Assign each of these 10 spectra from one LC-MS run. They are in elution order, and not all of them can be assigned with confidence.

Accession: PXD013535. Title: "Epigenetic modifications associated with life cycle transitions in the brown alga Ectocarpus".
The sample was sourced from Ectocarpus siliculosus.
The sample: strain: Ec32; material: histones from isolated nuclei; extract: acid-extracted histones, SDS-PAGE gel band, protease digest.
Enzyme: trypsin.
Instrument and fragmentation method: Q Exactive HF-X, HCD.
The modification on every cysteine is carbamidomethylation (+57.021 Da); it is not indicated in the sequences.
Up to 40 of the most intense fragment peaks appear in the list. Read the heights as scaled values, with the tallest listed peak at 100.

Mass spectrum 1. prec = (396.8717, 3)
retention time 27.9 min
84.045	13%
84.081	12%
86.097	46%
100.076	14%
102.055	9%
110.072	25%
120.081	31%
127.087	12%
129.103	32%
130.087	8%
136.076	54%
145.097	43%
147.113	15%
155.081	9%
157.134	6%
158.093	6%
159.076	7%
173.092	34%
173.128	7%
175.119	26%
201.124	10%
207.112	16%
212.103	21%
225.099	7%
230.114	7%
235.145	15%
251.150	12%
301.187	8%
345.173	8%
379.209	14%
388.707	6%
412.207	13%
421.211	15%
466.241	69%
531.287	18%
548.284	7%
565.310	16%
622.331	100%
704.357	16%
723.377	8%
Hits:
#1 AYLHTEEAVR (90%)
Explained intensity: 30%
Source protein: Magnesium-protoporphyrin IX methyltransferase, putative chloroplast (PPMT, D7FQ20)
Organism: Ectocarpus siliculosus
Observed mass: 1187.593 Da
Marked peaks: {"84.045": "imm(E-H2O)", "86.097": "imm(L/I)", "102.055": "imm(E)", "110.072": "imm(H)", "136.076": "imm(Y)", "158.093": "y1-NH3", "175.119": "y1", "207.112": "a2", "412.207": "y7-H2O++", "421.211": "y7++", "704.357": "y6"}
Another precursor seems to contribute: ATGVSGFR/2 at m/z 397.71, with b2 173.092, b3 230.114, y3 379.209, y4 466.241, y5 565.310, y6 622.331, y7 723.377

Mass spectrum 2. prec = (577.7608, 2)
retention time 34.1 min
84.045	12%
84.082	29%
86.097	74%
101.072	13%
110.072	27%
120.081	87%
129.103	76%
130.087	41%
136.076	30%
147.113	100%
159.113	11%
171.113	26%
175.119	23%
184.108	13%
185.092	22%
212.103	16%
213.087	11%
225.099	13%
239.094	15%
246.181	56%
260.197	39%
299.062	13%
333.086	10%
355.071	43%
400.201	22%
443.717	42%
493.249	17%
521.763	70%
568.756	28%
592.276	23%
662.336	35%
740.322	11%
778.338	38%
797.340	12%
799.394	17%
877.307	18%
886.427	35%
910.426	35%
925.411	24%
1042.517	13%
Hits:
#1 QTFGECGDIK (99%)
Explained intensity: 50%
Source protein: Protein for assembly of pre-ribosomal particles containing 18S rRNA (Esi_0145_0036, D8LF99)
Organism: Ectocarpus siliculosus
Observed mass: 1153.507 Da
Marked peaks: {"84.045": "imm(E-H2O)", "84.082": "imm(K-NH3)", "86.097": "imm(L/I)", "101.072": "a1", "120.081": "imm(F)", "129.103": "y1-H2O", "130.087": "y1-NH3", "147.113": "y1", "212.103": "b2-H2O", "213.087": "b2-NH3", "260.197": "y2", "333.086": "int(CGD)", "568.756": "parent-H2O++", "592.276": "y5", "778.338": "y7", "925.411": "y8"}

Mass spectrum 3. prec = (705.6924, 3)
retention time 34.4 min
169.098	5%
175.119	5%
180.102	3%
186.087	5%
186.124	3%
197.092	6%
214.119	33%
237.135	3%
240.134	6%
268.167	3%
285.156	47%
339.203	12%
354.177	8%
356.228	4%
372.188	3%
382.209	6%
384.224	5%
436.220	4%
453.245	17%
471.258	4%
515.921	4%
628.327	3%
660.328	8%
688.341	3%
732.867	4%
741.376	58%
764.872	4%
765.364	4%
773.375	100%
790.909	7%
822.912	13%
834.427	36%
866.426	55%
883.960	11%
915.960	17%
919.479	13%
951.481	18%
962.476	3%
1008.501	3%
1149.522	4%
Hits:
#1 VNAVSVPEGSGRPAAGM[Oxidation]TATAR (90%)
Explained intensity: 89%
Source protein: Myosin-like protein (Esi_0038_0013, D8LLV4)
Organism: Ectocarpus siliculosus
Observed mass: 2114.055 Da
Marked peaks: {"169.098": "int(PA)", "175.119": "y1", "186.087": "int(NA)", "186.124": "a2", "197.092": "b2-NH3", "214.119": "b2", "240.134": "int(PAA)", "285.156": "b3", "356.228": "a4", "372.188": "int(NAVS)", "384.224": "b4", "453.245": "b5-H2O", "471.258": "b5", "628.327": "y14-CH4SO++", "660.328": "y14++", "741.376": "y16-CH4SO++", "773.375": "y16++", "790.909": "y17-CH4SO++", "822.912": "y17++", "834.427": "y18-CH4SO++", "866.426": "y18++", "883.960": "y19-CH4SO++", "915.960": "y19++", "919.479": "y20-CH4SO++", "951.481": "y20++", "962.476": "y10", "1008.501": "y21++"}

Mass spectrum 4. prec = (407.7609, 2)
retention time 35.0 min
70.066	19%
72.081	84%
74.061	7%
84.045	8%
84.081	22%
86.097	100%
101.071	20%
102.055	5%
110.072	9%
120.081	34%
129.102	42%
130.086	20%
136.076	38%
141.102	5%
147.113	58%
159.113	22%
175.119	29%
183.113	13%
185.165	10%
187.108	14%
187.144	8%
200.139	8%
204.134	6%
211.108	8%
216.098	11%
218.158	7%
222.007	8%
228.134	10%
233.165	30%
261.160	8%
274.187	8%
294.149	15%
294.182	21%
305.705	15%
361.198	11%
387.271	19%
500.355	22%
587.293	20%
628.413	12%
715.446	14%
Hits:
#1 VSQILVR (99%)
Explained intensity: 43%
Source protein: RHD3b, RHD3/Sey1 family GTPase involved in the ER-to-Golgi traffic (RHD3b, D7FSH8)
Organism: Ectocarpus siliculosus
Observed mass: 813.507 Da
Marked peaks: {"72.081": "imm(V)", "84.045": "imm(Q-NH3)", "86.097": "imm(L/I)", "101.071": "imm(Q)", "159.113": "a2", "175.119": "y1", "187.108": "b2", "274.187": "y2", "387.271": "y3", "500.355": "y4", "628.413": "y5", "715.446": "y6"}

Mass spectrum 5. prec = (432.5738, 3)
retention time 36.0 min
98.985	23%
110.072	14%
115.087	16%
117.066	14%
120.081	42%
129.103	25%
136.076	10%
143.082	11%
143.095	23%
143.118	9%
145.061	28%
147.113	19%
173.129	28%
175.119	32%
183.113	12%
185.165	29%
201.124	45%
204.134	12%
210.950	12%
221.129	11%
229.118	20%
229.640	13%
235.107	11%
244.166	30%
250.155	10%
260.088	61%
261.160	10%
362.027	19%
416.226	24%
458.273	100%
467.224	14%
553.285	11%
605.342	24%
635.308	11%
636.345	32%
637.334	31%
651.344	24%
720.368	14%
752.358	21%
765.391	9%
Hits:
#1 AAVTSLSIHPSGR (90%)
Explained intensity: 12%
Source protein: Uncharacterized protein (Esi_0046_0121, D7G200)
Organism: Ectocarpus siliculosus
Observed mass: 1294.700 Da
Marked peaks: {"110.072": "imm(H)", "115.087": "a2", "143.082": "b2", "175.119": "y1", "416.226": "y4", "553.285": "y5"}
Another precursor seems to contribute: SGDFPSVR/2 at m/z 432.71, with b2 145.061, b3 260.088, y4 458.273, y5 605.342, y6 720.368

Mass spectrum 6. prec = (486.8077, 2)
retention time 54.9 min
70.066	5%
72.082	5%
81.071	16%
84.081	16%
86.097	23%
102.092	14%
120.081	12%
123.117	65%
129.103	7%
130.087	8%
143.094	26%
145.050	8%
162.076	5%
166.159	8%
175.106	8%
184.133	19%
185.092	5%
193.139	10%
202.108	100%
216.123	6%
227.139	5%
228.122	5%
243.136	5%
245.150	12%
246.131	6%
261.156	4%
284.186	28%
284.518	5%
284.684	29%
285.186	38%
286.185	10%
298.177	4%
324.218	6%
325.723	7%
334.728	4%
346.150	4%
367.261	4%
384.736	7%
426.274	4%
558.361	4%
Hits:
#1 TTLVLALNK (90%)
Explained intensity: 15%
Source protein: Uncharacterized protein (Esi_0062_0007, D8LR21)
Organism: Ectocarpus siliculosus
Observed mass: 971.601 Da
Marked peaks: {"72.082": "imm(V)", "84.081": "imm(K-NH3)", "86.097": "imm(L/I)", "129.103": "y1-H2O", "130.087": "y1-NH3", "175.106": "a2", "185.092": "b2-H2O", "261.156": "y2", "298.177": "b3-H2O", "558.361": "y5"}

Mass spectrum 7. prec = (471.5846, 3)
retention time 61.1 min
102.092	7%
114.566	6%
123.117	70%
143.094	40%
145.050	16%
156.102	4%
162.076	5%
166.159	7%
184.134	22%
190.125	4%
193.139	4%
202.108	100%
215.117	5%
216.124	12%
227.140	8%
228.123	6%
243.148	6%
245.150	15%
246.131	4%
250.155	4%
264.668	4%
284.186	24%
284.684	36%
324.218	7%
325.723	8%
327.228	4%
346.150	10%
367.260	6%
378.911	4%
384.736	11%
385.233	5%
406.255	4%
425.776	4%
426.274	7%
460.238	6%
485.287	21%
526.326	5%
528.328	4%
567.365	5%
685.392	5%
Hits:
#1 GNIDQALAGLPTDK (60%)
Observed mass: 1411.732 Da
Marked peaks: {"460.238": "y4"}

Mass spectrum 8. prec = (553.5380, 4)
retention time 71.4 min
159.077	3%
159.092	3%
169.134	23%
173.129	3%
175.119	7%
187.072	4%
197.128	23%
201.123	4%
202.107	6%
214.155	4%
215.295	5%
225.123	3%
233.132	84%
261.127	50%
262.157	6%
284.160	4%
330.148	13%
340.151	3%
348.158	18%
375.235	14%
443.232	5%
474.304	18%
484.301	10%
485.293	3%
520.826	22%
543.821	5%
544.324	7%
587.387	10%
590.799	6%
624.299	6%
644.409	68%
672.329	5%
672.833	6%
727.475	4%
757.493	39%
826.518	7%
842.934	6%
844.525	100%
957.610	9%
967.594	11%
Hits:
#1 QIDAVDLLYHETHESSLLK (60%)
Observed mass: 2210.123 Da
Marked peaks: {"214.155": "a2", "225.123": "b2-NH3", "340.151": "b3-NH3", "590.799": "y10++", "624.299": "b6-H2O", "672.329": "y11++", "672.833": "y11++ iso1", "842.934": "y14++"}
Another precursor seems to contribute: M[Oxidation]LSLGLVLSR/2 at m/z 552.83, with y1 175.119, b2 261.127, b3 348.158, y3 375.235, y4 474.304, y5 587.387, y6 644.409, y7 757.493, y8 844.525, y9 957.610

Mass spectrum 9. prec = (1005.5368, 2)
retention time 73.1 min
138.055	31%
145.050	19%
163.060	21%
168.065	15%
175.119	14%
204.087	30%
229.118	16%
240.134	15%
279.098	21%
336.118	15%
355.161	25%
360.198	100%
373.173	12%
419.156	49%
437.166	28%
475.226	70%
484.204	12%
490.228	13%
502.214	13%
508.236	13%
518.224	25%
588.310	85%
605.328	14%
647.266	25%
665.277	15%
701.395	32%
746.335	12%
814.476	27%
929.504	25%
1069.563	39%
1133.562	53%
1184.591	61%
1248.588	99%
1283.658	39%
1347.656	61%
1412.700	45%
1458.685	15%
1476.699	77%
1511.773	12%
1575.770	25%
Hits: no confident match
Observed mass: 2009.059 Da
Several fragments fit a peptide of similar m/z: YDGTVEVDGM[Oxidation]DLILDGQR/2 at m/z 1006.47, with y1 175.119, b2 279.098, b3 336.118, y3 360.198, b4 437.166, y4 475.226, y5 588.310, b6 665.277, y6 701.395, y7 814.476, y8 929.504, y10 1133.562, y11 1248.588, y12 1347.656, y13 1476.699, y14 1575.770

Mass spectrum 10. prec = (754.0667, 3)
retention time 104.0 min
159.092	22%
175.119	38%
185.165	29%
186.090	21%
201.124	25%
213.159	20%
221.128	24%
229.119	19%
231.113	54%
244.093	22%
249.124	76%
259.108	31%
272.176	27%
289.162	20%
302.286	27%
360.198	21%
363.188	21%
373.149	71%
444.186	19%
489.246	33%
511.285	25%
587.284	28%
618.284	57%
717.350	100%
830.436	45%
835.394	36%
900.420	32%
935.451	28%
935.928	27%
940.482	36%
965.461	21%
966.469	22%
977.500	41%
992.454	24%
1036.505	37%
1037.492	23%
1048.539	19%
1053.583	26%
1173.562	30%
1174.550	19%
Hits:
#1 TGGLTVLGESSPLAFIVEEAGGR (90%)
Explained intensity: 31%
Source protein: fructose-bisphosphatase (Esi_0062_0104, D8LR64)
Organism: Ectocarpus siliculosus
Observed mass: 2259.178 Da
Marked peaks: {"175.119": "y1", "289.162": "y3", "360.198": "y4", "489.246": "y5", "511.285": "b6-H2O", "618.284": "y6", "717.350": "y7", "830.436": "y8", "977.500": "y9", "1048.539": "y10"}